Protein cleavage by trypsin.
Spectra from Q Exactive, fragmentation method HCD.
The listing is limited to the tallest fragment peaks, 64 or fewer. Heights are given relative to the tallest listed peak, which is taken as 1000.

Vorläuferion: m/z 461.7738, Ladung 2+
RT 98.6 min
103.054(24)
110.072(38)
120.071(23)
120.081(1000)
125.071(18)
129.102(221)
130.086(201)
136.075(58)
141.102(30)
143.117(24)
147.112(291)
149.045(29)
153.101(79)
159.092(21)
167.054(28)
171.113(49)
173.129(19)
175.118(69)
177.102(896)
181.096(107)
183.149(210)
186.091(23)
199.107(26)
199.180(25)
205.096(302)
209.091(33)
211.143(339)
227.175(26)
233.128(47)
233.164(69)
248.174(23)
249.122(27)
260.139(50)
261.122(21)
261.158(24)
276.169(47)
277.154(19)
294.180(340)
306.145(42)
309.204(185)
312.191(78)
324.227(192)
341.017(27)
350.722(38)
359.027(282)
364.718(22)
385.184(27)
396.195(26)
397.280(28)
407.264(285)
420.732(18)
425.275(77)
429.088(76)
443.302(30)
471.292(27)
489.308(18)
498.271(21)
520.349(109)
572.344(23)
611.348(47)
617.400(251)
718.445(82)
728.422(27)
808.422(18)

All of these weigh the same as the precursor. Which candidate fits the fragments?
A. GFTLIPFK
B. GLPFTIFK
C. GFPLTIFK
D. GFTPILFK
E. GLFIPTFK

D - GFTPILFK.

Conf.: confident, 99%
Peak assignments: immonium F (120.081), y1-H2O (129.102), y1-NH3 (130.086), y1 (147.112), TP-CO internal (171.113), a2 (177.102), TP-H2O internal (181.096), PI-CO internal (183.149), TP internal (199.107), IL-CO internal (199.180), b2 (205.096), PI internal (211.143), IL internal (227.175), LF-CO internal (233.164), FT internal (249.122), LF internal (261.158), y2-H2O (276.169), y2-NH3 (277.154), y2 (294.180), b3 (306.145), y5^2 (309.204), TPI internal (312.191), PIL internal (324.227), y6-H2O^2 (350.722), b4-H2O (385.184), y3 (407.264), TPIL internal (425.275), PILF internal (471.292), b5-H2O (498.271), y4 (520.349), b6-H2O (611.348), y5 (617.400), y6 (718.445)